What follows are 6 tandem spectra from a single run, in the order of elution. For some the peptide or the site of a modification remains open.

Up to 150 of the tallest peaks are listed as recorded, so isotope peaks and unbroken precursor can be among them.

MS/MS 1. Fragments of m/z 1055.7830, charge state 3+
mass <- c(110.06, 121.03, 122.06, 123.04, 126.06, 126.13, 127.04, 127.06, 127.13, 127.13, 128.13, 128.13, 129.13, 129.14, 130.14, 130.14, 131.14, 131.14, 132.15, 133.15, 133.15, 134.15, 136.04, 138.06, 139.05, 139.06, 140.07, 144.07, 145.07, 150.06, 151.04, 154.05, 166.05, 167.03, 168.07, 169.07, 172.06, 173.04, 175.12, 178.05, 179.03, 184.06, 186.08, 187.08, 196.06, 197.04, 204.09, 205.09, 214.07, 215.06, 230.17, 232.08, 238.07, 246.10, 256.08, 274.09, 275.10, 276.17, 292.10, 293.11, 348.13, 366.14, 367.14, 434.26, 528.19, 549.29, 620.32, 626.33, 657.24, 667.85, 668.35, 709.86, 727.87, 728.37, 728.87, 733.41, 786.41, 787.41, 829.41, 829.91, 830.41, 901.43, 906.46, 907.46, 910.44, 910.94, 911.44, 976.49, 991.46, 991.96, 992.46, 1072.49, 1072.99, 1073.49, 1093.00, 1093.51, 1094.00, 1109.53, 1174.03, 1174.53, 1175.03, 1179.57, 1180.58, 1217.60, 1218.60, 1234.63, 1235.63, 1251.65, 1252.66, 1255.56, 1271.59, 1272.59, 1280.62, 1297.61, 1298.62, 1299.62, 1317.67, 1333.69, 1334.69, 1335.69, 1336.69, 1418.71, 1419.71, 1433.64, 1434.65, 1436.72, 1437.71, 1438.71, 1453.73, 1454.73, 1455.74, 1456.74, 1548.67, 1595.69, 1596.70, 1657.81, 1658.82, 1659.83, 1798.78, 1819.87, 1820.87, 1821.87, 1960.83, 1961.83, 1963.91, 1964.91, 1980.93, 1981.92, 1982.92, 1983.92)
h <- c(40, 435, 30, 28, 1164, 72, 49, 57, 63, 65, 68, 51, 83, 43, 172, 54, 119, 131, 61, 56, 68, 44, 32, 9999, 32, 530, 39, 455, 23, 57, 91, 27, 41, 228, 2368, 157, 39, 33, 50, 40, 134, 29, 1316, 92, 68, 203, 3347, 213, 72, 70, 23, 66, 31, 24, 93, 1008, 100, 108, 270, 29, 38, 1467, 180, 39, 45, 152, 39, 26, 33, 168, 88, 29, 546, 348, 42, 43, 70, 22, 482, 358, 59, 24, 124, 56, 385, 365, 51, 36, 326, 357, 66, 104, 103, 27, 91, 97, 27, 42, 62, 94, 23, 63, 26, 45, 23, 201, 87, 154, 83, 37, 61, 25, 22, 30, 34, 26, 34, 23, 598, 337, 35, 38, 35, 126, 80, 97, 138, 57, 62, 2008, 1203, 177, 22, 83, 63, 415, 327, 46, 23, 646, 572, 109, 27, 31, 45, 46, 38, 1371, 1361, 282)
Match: [TMTpro]-EDALN[Glycan:HexNAc4Hex5NeuAc1]ETR
Reliability: 90%
Assignments: oxonium HexNAc fragment 138.06 | oxonium HexNAc 204.09 | oxonium HexNAc-2H2O 168.07 | Y1 1454.73 | oxonium HexHexNAc 366.14 | Y4 1981.92 | Y4 iso1 1982.92 | oxonium HexNAc-H2O 186.08 | Y1 iso1 1455.74 | oxonium NeuAc-H2O 274.09 | Y3 1819.87 | Y3 iso1 1820.87 | Y1^2 727.87 | oxonium HexNAc fragment iso1 139.06 | Y2^2 829.41 | oxonium HexNAc fragment 144.07 | Y2 1657.81 | Y3^2 910.44 | Y3^2 iso1 910.94 | Y2^2 iso1 829.91 | Y4^2 iso1 991.96 | Y1^2 iso1 728.37 | Y2 iso1 1658.82 | Y4^2 991.46 | Y4 iso2 1983.92 | oxonium NeuAc 292.10 | oxonium HexNAc iso1 205.09 | oxonium HexHexNAc iso1 367.14 | Y1 iso2 1456.74 | tag reporter 130.14 | oxonium HexNAc-2H2O iso1 169.07 | Y0 1251.65 | b2 549.29 | tag reporter 131.14 | tag reporter 131.14 | Y3 iso2 1821.87 | y2 276.17 | Y5^2 1072.49 | Y5^2 iso1 1072.99 | oxonium NeuAc-H2O iso1 275.10 | oxonium HexNAc-H2O iso1 187.08 | Y0 iso1 1252.66 | tag reporter 129.13 | tag reporter 126.13 | tag reporter 128.13 | tag reporter 133.15 | Y4^2 iso2 992.46 | tag reporter 127.13 | tag reporter 127.13 | tag reporter 132.15 | Y2^2 iso2 830.41 | tag reporter 133.15 | tag reporter 130.14 | tag reporter 128.13 | Y3^2 iso2 911.44 | Y2 iso2 1659.83 | tag reporter 134.15 | tag reporter 129.14 | Y1^2 iso2 728.87 | oxonium NeuAc iso1 293.11 | Y5^2 iso2 1073.49 | oxonium HexNAc fragment iso1 145.07

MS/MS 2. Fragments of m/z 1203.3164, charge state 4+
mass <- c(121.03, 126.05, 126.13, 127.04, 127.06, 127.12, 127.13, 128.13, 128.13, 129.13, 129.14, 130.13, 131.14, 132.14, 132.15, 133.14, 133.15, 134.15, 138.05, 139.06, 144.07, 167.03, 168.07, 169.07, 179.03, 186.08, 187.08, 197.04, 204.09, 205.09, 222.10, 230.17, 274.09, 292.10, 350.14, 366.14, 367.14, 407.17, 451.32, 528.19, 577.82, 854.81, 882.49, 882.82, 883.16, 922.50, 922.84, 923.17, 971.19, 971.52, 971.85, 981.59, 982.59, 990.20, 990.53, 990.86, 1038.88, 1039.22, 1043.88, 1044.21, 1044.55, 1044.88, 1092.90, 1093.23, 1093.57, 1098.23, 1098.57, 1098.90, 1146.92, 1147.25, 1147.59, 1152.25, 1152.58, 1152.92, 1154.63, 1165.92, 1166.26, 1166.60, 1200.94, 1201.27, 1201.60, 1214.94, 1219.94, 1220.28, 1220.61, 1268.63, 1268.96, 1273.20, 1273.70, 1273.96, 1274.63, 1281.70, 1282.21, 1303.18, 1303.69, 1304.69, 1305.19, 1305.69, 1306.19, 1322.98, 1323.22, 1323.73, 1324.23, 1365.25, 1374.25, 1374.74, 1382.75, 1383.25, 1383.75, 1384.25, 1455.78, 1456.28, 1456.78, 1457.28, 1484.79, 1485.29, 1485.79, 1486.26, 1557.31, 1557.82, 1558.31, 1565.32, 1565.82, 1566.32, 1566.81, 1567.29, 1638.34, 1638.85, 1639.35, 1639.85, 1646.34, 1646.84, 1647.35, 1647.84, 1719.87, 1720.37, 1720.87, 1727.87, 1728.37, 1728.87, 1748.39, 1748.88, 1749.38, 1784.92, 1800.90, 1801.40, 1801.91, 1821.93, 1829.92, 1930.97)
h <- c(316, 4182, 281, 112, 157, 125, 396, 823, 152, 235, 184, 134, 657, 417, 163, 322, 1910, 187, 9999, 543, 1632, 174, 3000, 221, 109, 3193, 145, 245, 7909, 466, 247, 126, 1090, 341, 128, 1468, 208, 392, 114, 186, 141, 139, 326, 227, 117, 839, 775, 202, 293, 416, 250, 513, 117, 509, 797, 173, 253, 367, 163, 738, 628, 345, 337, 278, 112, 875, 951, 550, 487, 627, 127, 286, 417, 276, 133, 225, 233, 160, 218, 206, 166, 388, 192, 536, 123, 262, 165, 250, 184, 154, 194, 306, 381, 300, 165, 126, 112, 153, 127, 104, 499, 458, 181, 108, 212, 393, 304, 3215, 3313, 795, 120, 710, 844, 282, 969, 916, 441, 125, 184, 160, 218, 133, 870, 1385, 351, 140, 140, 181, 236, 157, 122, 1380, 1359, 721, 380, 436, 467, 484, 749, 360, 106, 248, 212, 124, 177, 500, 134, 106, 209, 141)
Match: [TMTpro]-K[TMTpro]EDALNETRESETK[TMTpro] plus an N-glycan near 2247 Da; its composition is open, taking the precursor as the M+1 isotope peak
Reliability: 90%
Assignments: oxonium HexNAc fragment 138.05 | oxonium HexNAc 204.09 | Y1^2 iso1 1383.75 | Y1^2 1383.25 | oxonium HexNAc-H2O 186.08 | oxonium HexNAc-2H2O 168.07 | tag reporter 133.15 | oxonium HexNAc fragment 144.07 | oxonium HexHexNAc 366.14 | Y3^2 iso1 1566.32 | Y4^2 1646.84 | Y4^2 iso1 1647.35 | oxonium NeuAc-H2O 274.09 | Y2^2 1484.79 | Y4^3 iso1 1098.57 | Y2^2 iso1 1485.29 | Y4^3 1098.23 | Y3^2 1565.82 | Y1+Fuc^2 iso1 1456.78 | Y1^3 922.50 | tag reporter 128.13 | Y2^3 iso1 990.53 | Y1^2 iso2 1384.25 | Y1^3 iso1 922.84 | Y5^2 iso1 1728.37 | Y3^3 1044.21 | Y4^2 iso2 1647.84 | Y1+Fuc^2 1456.28 | tag reporter 131.14 | Y3^3 iso1 1044.55 | Y4^3 iso2 1098.90 | oxonium HexNAc fragment iso1 139.06 | b3 981.59 | Y2^3 990.20 | Y5^2 1727.87 | oxonium HexNAc iso1 205.09 | Y2^2 iso2 1485.79 | tag reporter 132.14 | Y5^3 iso1 1152.58 | Y1+Fuc^3 iso1 971.52 | tag reporter 127.13 | Y0^2 iso1 1282.21 | Y2+Fuc^3 iso1 1039.22 | Y5^2 iso2 1728.87 | Y3^2 iso2 1566.81 | Y3^3 iso2 1044.88 | oxonium NeuAc 292.10 | tag reporter 133.14 | Y0^2 1281.70 | Y1+Fuc^3 971.19 | Y5^3 1152.25 | Y1+Fuc^2 iso2 1457.28 | tag reporter 126.13 | Y5^3 iso2 1152.92 | Y2+Fuc^3 1038.88 | Y1+Fuc^3 iso2 971.85 | tag reporter 129.13 | oxonium HexNAc-2H2O iso1 169.07 | oxonium HexHexNAc iso1 367.14 | Y1^3 iso2 923.17 | tag reporter 134.15 | oxonium Hex2HexNAc 528.19 | tag reporter 129.14 | Y2^3 iso2 990.86 | tag reporter 132.15 | tag reporter 128.13 | oxonium HexNAc-H2O iso1 187.08 | y7^2 577.82 | Y0^3 854.81 | tag reporter 130.13 | y7 1154.63 | tag reporter 127.12 | b3 iso1 982.59 | y1 451.32

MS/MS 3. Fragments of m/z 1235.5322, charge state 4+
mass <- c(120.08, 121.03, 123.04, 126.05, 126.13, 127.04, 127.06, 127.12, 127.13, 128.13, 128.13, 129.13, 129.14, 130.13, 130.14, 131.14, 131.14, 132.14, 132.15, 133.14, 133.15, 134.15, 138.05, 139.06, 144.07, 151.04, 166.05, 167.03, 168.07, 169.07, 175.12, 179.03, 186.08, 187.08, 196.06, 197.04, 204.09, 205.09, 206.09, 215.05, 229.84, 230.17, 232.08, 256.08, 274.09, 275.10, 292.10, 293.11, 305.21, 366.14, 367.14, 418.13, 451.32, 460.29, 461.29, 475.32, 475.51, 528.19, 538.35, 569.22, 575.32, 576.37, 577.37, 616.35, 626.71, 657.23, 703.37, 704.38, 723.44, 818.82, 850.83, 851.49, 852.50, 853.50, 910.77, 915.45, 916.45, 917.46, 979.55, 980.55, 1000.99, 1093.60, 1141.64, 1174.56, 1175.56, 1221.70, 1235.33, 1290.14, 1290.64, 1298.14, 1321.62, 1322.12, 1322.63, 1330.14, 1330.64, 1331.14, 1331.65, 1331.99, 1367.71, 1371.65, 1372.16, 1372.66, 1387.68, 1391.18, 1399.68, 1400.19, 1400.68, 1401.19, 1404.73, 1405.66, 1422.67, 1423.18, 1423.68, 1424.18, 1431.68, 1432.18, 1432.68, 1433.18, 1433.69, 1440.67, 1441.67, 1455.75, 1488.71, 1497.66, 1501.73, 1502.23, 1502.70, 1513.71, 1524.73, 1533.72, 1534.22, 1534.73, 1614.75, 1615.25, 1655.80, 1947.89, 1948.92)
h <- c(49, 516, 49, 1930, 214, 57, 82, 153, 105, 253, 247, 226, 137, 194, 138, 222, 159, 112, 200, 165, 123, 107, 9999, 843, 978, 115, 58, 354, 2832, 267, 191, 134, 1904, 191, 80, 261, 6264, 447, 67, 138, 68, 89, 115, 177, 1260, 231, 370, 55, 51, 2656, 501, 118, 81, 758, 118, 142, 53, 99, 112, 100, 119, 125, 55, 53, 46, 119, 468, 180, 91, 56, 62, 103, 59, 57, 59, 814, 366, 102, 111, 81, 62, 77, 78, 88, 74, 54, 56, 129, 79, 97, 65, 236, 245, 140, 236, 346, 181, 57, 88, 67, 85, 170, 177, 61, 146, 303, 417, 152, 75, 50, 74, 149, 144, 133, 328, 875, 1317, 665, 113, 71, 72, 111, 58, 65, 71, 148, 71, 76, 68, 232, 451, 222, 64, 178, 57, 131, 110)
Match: [TMTpro]-GLTFQQN[Glycan:HexNAc5Hex6NeuAc1]ASSM[Oxidation]C[Carbamidomethyl]VPDQDTAIR at M+1
Reliability: 90%
Assignments: oxonium HexNAc fragment 138.05 | oxonium HexNAc 204.09 | oxonium HexNAc-2H2O 168.07 | oxonium HexHexNAc 366.14 | oxonium HexNAc-H2O 186.08 | Y1^2 iso2 1432.68 | oxonium NeuAc-H2O 274.09 | oxonium HexNAc fragment 144.07 | Y1^2 iso1 1432.18 | oxonium HexNAc fragment iso1 139.06 | y8 915.45 | y4 460.29 | Y1^2 iso3 1433.18 | oxonium HexHexNAc iso1 367.14 | y6 703.37 | oxonium HexNAc iso1 205.09 | oxonium NeuAc 292.10 | y8 iso1 916.45 | Y0^2 iso2 1331.14 | Y1^2 1431.68 | oxonium HexNAc-2H2O iso1 169.07 | tag reporter 128.13 | tag reporter 128.13 | Y0^2 iso1 1330.64 | oxonium NeuAc-H2O iso1 275.10 | tag reporter 129.13 | tag reporter 131.14 | tag reporter 126.13 | tag reporter 132.15 | tag reporter 130.13 | oxonium HexNAc-H2O iso1 187.08 | y1 175.12 | Y0^2 iso3 1331.65 | y6 iso1 704.38 | tag reporter 133.14 | tag reporter 131.14 | tag reporter 127.12 | b2 475.32 | Y0^2 1330.14 | tag reporter 130.14 | tag reporter 129.14 | b3 576.37 | tag reporter 133.15 | y5 575.32 | oxonium HexHexNAcNeuAc 657.23 | y4 iso1 461.29 | tag reporter 132.14 | b6 979.55 | tag reporter 134.15 | tag reporter 127.13 | b5 851.49 | y8 iso2 917.46 | b6 iso1 980.55 | oxonium HexNAc iso2 206.09 | b5 iso1 852.50 | b5 iso2 853.50 | b3 iso1 577.37 | oxonium NeuAc iso1 293.11 | cleaved tag 305.21

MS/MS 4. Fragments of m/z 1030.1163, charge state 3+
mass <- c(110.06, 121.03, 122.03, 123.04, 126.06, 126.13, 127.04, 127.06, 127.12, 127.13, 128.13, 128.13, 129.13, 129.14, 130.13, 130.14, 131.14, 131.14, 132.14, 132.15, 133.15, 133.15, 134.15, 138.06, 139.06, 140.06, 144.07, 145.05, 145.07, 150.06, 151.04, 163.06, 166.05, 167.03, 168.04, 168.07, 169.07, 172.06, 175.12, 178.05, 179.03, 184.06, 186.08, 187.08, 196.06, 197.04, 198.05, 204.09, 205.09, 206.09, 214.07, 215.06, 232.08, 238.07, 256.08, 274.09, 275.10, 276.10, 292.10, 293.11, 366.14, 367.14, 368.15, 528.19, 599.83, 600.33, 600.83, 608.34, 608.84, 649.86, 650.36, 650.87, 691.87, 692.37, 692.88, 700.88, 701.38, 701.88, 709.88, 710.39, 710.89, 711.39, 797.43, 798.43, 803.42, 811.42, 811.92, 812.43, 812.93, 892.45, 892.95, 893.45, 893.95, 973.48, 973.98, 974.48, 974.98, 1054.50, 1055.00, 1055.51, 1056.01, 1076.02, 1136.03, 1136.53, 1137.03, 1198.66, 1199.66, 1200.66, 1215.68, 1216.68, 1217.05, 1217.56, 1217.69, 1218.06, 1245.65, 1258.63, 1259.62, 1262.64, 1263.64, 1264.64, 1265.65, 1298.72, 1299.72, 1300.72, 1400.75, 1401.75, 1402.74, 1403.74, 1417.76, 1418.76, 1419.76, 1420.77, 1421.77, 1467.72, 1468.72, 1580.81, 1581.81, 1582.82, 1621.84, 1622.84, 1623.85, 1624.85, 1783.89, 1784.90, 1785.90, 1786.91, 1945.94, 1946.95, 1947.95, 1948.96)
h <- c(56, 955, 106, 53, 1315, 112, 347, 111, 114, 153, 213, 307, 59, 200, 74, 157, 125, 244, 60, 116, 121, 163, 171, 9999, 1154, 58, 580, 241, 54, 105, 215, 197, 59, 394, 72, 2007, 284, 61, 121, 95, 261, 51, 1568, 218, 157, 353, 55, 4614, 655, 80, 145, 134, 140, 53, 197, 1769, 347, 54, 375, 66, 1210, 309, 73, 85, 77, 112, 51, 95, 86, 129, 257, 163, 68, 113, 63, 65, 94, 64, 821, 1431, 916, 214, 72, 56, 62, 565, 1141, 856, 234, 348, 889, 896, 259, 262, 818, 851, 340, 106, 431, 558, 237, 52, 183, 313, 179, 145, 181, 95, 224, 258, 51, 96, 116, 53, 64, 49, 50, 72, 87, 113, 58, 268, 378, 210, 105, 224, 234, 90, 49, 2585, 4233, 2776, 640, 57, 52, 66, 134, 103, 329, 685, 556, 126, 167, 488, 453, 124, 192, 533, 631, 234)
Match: unidentified

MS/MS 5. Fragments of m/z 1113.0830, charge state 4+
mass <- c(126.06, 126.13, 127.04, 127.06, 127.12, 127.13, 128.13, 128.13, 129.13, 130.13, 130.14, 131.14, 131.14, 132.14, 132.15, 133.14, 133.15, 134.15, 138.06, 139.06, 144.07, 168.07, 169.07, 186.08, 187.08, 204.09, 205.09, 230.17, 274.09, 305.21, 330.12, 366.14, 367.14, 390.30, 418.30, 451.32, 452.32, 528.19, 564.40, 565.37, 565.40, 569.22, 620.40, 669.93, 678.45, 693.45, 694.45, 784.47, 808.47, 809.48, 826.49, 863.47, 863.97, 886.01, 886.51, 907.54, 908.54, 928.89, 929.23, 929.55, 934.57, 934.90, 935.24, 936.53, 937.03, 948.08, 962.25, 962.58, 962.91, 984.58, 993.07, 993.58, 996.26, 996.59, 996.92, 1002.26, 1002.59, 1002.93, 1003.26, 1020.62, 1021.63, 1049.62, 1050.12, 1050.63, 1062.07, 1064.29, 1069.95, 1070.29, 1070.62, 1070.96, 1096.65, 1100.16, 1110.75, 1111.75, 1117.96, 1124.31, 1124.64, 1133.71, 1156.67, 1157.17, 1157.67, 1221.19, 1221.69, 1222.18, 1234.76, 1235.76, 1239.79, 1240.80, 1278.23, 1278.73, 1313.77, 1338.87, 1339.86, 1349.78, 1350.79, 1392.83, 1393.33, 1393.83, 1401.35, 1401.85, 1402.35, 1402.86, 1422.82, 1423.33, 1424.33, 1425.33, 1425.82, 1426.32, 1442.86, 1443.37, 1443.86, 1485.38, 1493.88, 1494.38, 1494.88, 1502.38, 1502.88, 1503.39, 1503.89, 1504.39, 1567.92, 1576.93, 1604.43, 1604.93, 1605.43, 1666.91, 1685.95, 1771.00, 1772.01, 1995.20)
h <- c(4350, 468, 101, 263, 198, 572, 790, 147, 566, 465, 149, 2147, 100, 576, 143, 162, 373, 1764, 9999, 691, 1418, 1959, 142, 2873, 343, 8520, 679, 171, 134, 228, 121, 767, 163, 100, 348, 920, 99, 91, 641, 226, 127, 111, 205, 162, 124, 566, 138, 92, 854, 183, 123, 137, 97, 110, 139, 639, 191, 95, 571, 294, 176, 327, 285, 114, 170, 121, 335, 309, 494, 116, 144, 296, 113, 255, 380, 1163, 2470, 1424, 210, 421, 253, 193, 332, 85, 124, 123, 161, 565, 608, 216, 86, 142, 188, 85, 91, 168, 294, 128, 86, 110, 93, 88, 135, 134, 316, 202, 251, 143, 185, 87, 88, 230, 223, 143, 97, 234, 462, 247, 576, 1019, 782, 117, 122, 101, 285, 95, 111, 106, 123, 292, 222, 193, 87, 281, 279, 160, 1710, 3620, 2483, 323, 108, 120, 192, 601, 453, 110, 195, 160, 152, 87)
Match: not identified

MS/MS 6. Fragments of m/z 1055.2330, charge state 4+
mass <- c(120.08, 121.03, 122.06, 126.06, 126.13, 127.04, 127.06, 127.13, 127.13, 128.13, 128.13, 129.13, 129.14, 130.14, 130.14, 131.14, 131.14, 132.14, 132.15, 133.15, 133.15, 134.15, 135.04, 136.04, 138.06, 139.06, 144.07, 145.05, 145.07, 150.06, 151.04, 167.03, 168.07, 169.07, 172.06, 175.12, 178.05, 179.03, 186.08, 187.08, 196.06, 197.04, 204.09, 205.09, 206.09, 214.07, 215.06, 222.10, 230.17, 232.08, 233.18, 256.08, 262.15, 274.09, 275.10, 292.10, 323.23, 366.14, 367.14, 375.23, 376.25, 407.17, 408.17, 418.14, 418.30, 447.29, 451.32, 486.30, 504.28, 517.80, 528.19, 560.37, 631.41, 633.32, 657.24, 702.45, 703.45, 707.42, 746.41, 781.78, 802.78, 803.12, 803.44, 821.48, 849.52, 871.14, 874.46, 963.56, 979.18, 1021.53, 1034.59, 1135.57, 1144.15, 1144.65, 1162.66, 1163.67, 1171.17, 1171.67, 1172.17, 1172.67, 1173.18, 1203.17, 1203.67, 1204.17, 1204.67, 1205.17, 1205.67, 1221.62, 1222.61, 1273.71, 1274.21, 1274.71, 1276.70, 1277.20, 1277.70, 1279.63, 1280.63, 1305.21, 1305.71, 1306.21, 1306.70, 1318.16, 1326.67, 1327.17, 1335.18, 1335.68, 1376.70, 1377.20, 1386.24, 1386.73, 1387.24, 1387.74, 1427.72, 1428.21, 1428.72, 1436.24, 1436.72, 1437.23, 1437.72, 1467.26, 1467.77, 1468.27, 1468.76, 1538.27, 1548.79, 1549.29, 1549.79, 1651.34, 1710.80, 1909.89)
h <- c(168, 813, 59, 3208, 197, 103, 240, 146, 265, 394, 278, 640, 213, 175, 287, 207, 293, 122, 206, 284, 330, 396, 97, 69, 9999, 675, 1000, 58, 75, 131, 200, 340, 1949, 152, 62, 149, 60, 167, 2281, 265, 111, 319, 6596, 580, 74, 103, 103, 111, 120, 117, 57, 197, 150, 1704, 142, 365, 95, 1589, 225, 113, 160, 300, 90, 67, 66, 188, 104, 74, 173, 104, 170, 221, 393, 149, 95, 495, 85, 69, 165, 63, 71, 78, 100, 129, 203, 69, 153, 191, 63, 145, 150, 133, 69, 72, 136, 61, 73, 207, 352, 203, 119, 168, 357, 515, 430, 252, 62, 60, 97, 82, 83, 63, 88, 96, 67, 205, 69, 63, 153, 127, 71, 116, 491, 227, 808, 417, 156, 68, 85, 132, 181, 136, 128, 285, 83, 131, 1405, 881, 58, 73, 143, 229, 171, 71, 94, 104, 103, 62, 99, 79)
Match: [TMTpro]-AALAAFNAQNN[Glycan:HexNAc3Hex4NeuAc1]GSNFQLEEISR
Reliability: 90%
Assignments: oxonium HexNAc fragment 138.06 | oxonium HexNAc 204.09 | oxonium HexNAc-H2O 186.08 | oxonium HexNAc-2H2O 168.07 | oxonium NeuAc-H2O 274.09 | oxonium HexHexNAc 366.14 | Y1^2 1436.72 | oxonium HexNAc fragment 144.07 | Y1^2 iso1 1437.23 | Y0^2 1335.18 | oxonium HexNAc fragment iso1 139.06 | tag reporter 129.13 | oxonium HexNAc iso1 205.09 | b5 702.45 | Y0^2 iso1 1335.68 | tag reporter 134.15 | tag reporter 128.13 | b4 631.41 | oxonium NeuAc 292.10 | tag reporter 133.15 | tag reporter 131.14 | tag reporter 130.14 | tag reporter 133.15 | tag reporter 128.13 | tag reporter 127.13 | oxonium HexNAc-H2O iso1 187.08 | oxonium HexHexNAc iso1 367.14 | b3 560.37 | tag reporter 129.14 | tag reporter 131.14 | tag reporter 132.15 | y11 1279.63 | b6 849.52 | tag reporter 126.13 | b7 963.56 | b2 447.29 | tag reporter 130.14 | y4 504.28 | oxonium Hex2HexNAc 528.19 | imm(F) 120.08 | y6 746.41 | b1 376.25 | y7 874.46 | oxonium HexNAc-2H2O iso1 169.07 | y2 262.15 | b8 1034.59 | y1 175.12 | y5 633.32 | tag reporter 127.13 | y8 1021.53 | oxonium NeuAc-H2O iso1 275.10 | b9 1162.66 | y9 1135.57 | tag reporter 132.14 | y3 375.23 | b5 iso1 703.45 | oxonium HexNAc fragment iso1 145.07 | oxonium HexNAc iso2 206.09 | y11 iso1 1280.63 | b9 iso1 1163.67 | Y1^2 iso2 1437.72

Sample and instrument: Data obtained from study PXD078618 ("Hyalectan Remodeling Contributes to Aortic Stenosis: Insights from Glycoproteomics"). The sample was obtained from Homo sapiens. Guanidine HCl extracts of valve leaflets; reduction, alkylation, trypsin/LysC digestion, C18 cleanup, TMTpro 16plex labelling, HILIC-Z glycopeptide enrichment into 16 fractions; nanoLC C18 on Orbitrap Ascend with HCD-alt-EThcD. Conditions of this sample: material: aortic valve leaflet; extract: guanidine HCl extract, glycopeptide enriched (HILIC-Z); multiplexed groups: control valve, noncalcified and calcified regions of diseased valve, pooled reference. Proteins were digested with trypsin. The measurements used Orbitrap Ascend as the mass spectrometer and HCD for fragmentation.